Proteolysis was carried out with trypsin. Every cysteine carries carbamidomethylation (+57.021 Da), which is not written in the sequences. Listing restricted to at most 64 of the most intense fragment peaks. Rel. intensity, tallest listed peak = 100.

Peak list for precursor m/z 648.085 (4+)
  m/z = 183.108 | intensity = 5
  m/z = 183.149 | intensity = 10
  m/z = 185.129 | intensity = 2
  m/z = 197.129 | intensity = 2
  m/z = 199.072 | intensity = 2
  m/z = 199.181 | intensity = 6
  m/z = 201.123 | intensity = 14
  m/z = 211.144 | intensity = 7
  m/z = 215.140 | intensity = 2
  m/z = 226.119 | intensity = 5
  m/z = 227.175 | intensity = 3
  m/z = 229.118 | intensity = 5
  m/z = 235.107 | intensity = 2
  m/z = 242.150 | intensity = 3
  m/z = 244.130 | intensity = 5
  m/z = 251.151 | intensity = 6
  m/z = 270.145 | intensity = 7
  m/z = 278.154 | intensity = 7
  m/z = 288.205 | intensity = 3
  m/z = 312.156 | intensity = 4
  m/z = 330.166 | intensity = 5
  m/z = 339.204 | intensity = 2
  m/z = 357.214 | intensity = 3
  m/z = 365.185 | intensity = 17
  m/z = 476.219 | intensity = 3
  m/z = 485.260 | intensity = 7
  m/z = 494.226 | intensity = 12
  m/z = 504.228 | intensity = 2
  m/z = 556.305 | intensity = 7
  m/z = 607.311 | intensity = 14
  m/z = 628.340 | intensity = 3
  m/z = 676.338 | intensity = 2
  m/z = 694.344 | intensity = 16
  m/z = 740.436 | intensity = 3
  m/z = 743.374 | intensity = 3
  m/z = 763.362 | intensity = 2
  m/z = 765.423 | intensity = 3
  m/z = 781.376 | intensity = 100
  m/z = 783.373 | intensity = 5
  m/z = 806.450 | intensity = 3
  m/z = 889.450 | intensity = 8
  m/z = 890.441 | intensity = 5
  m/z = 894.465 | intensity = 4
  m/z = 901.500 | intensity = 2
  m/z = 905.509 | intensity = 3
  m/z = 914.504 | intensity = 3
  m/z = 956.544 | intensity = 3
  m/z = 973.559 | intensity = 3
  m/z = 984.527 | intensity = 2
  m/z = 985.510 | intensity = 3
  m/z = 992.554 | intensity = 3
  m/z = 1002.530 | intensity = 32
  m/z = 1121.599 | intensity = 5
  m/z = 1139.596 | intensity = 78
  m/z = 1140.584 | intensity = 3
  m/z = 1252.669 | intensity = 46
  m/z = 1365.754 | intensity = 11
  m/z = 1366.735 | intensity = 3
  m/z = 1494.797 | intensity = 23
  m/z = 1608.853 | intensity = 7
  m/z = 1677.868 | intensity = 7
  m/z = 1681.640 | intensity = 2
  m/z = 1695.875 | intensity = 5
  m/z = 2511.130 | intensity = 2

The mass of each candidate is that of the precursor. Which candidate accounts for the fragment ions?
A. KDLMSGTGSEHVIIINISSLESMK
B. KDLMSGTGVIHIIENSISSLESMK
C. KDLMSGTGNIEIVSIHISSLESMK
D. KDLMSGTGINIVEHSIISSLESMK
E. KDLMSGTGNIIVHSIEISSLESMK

Choice B, KDLMSGTGVIHIIENSISSLESMK. Number of matched b and y ions: 11 for A, 17 for B, 10 for C, 10 for D and 12 for E.

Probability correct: 0.99
Assigned peaks: {"int. II-CO": 199.181, "int. SI": 201.123, "b2-H2O": 226.119, "int. II": 227.175, "int. DL": 229.118, "b2": 244.130, "int. IH": 251.151, "y2": 278.154, "int. SLE-H2O": 312.156, "int. SLE": 330.166, "b3-H2O": 339.204, "b3": 357.214, "y3": 365.185, "y4-H2O": 476.219, "y4": 494.226, "y5": 607.311, "y6-H2O": 676.338, "y6": 694.344, "y7-H2O": 763.362, "y7": 781.376, "b9": 889.450, "y8": 894.465, "b10-H2O": 984.527, "b10-NH3": 985.510, "b10": 1002.530, "b11": 1139.596, "b12": 1252.669, "b13": 1365.754, "b14": 1494.797, "b15": 1608.853, "b16-H2O": 1677.868, "b16": 1695.875}